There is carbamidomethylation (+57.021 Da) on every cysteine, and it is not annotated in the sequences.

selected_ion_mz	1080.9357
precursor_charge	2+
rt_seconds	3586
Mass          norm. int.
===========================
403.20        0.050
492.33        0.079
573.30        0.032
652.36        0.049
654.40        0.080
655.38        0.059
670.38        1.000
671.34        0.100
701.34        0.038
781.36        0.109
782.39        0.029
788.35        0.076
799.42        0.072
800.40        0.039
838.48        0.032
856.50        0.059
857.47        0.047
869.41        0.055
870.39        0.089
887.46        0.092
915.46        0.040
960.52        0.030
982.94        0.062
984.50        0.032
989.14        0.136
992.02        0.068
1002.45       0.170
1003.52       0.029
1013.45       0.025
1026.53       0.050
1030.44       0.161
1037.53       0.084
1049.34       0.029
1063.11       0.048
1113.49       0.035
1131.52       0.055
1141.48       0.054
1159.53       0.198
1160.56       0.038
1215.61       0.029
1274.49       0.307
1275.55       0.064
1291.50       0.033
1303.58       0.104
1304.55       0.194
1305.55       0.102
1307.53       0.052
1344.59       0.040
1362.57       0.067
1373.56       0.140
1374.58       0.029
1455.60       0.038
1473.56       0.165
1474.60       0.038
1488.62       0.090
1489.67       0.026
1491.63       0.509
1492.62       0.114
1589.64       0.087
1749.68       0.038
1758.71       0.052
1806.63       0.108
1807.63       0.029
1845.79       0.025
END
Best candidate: SPGLGCTDVDECAEPGLSHC
Match probability: 0.99
Chemical formula: C85H133N25O35S3 | Monoisotopic mass: 2159.8558 Da | Bond coverage: 17 of 19 | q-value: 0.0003 | Protein match: Uromodulin (UMOD, P07911) | Taxon: Homo sapiens | Precursor neutral mass: 2159.857 Da | Order not fixed by the main ion series: G16-L17, H19-C20
Explained peaks: {"y3": 403.20, "y5": 573.30, "y6-H2O": 652.36, "y6": 670.38, "y6 isotope": 671.34, "y7-H2O": 781.36, "b8": 788.35, "y7": 799.42, "y7 isotope": 800.40, "b9-H2O": 869.41, "y8": 870.39, "b9": 887.46, "y17^2": 960.52, "b10-H2O": 984.50, "y18^2": 989.14, "b10": 1002.45, "b10 isotope": 1003.52, "y9-NH3": 1013.45, "y9": 1030.44, "y19^2": 1037.53, "b11-H2O": 1113.49, "b11": 1131.52, "y10-H2O": 1141.48, "y10": 1159.53, "y10 isotope": 1160.56, "y11": 1274.49, "y11 isotope": 1275.55, "b12": 1291.50, "b13-H2O": 1344.59, "b13": 1362.57, "y12": 1373.56, "y12 isotope": 1374.58, "b14-H2O": 1473.56, "y13": 1488.62, "y13 isotope": 1489.67, "b14": 1491.63, "b14 isotope": 1492.62, "y14": 1589.64, "y15": 1749.68, "b17": 1758.71, "y16": 1806.63, "y16 isotope": 1807.63, "b18": 1845.79}

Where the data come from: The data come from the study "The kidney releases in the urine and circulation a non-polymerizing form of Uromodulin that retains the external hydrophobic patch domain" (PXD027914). The sample was taken from Homo sapiens. Protease for the digest: chymotrypsin. Fragmentation type: CID. Fragment masses are of low resolution, good to about 0.5 m/z.